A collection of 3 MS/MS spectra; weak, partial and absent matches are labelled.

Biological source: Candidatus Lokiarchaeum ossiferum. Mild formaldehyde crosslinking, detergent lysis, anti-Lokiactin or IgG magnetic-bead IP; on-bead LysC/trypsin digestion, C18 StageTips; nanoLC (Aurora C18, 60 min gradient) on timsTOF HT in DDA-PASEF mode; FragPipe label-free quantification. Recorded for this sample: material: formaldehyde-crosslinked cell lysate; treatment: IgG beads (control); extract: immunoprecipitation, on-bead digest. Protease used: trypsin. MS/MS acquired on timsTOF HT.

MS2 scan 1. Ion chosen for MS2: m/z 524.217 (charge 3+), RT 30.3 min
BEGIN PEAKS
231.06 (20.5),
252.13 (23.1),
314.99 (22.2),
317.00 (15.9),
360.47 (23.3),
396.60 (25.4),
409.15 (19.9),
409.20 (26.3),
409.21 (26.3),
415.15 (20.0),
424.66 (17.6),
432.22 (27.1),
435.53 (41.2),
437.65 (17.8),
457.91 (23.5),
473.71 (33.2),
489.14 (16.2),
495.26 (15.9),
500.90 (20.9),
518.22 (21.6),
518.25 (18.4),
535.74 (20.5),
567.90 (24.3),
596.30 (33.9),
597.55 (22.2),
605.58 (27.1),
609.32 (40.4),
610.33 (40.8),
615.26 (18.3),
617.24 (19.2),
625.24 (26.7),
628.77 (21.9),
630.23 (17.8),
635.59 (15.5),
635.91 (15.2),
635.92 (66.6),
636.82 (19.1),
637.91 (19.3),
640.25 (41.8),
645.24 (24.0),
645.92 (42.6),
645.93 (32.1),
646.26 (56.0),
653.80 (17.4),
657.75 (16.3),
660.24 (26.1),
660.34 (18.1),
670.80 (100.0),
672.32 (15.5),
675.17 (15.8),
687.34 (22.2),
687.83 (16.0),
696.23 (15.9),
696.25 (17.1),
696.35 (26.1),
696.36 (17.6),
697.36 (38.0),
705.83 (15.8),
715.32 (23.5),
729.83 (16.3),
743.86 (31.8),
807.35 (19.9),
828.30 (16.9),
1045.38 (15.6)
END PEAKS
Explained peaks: no assignments
First choice: unknown

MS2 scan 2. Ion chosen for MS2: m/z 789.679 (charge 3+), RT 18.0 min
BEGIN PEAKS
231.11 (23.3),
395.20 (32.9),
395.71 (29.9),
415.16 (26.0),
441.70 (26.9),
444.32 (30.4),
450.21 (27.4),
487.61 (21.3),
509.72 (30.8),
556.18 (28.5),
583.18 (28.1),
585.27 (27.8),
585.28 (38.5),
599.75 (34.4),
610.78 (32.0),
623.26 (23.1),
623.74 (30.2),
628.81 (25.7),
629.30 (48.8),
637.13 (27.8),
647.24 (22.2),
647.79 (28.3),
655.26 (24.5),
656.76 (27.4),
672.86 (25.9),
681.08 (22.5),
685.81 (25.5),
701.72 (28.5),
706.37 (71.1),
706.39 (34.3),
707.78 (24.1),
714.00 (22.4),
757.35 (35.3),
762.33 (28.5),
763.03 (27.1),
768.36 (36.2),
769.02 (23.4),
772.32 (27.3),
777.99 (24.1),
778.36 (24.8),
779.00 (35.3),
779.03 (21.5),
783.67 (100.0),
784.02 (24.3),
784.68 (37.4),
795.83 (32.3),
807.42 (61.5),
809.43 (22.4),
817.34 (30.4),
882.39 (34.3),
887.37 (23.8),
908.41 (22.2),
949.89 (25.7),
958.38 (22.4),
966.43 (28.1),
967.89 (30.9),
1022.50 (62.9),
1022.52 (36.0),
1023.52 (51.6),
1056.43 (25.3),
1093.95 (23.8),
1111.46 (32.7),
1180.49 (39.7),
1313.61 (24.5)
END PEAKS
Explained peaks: y7 = 706.37, y8 = 807.42, y10 = 1022.52, y11^2 = 585.28, y13 = 1313.61, b9 = 768.36, b10 = 882.39, b13 = 1111.46, y8-H2O^2 = 395.20, b7-NH3 = 623.26, b14-H2O = 1180.49, prec-H2O^3 = 783.67, prec-NH3^3 = 784.02
First choice: APN[Deamidated]TPASGANGDGSM[Oxidation]SQTQSGSTVK (prob. 45%) or APNTPASGAN[Deamidated]GDGSM[Oxidation]SQTQSGSTVK (prob. 35%)

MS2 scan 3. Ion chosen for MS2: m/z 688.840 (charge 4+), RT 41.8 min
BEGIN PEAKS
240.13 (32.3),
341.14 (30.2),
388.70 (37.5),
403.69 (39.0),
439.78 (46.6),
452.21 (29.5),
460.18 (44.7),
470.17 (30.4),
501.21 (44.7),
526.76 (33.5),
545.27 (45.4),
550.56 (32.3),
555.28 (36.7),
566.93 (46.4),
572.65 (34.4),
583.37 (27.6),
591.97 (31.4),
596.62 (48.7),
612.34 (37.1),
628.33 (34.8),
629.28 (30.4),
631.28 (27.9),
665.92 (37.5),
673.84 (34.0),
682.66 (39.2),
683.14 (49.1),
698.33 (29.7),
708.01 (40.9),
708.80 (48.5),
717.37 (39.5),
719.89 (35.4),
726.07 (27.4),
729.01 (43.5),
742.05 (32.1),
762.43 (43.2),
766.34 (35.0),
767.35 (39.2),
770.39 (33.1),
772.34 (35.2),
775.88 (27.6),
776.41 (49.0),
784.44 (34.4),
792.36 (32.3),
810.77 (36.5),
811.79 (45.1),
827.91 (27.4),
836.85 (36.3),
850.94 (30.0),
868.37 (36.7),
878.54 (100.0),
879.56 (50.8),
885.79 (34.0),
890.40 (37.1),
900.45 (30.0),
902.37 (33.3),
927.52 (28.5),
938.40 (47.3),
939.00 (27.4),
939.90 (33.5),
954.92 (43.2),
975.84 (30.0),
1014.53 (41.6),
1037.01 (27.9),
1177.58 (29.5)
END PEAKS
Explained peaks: no assignments
First choice: not identified